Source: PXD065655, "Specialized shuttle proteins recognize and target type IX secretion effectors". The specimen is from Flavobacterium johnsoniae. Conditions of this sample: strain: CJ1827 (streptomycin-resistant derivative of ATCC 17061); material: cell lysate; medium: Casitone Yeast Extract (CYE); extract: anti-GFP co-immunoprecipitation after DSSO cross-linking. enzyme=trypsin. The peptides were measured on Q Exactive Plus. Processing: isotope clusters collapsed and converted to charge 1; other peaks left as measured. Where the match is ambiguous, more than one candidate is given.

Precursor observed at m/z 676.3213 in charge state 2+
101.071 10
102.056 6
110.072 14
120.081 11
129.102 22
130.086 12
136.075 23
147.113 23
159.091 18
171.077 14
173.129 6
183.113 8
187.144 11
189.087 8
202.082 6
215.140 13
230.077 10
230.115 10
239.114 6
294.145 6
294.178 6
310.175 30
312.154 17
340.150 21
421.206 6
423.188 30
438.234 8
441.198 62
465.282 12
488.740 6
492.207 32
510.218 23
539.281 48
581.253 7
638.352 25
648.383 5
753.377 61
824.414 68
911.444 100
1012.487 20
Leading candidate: [Gln->pyro-Glu]-QDLTSADVTQYK
Confidence: high, 99%
PTMs: cyclisation to pyroglutamate on the N-terminus | Formula: C58H90N14O23 | Calculated mass: 1350.6303 Da | Precursor mass error: -1.7 ppm | Share of listed intensity explained: 81% | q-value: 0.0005 | Neutral mass: 1350.628 Da
Peaks accounted for: 911.444: y8, 824.414: y7, 441.198: b4, 753.377: y6, 539.281: y4, 423.188: b4-H2O, 310.175: y2, 638.352: y5, 147.113: y1, 510.218: b5-H2O, 136.075: imm Y, 129.102: y1-H2O, 340.150: b3, 1012.487: y9, 312.154: a3, 171.077: internal TS-H2O, 215.140: internal LT, 130.086: y1-NH3, 187.144: internal LT-CO, 101.071: imm Q, 230.115: internal TQ, 438.234: y3, 189.087: internal TS, 581.253: b6-H2O, 421.206: y3-NH3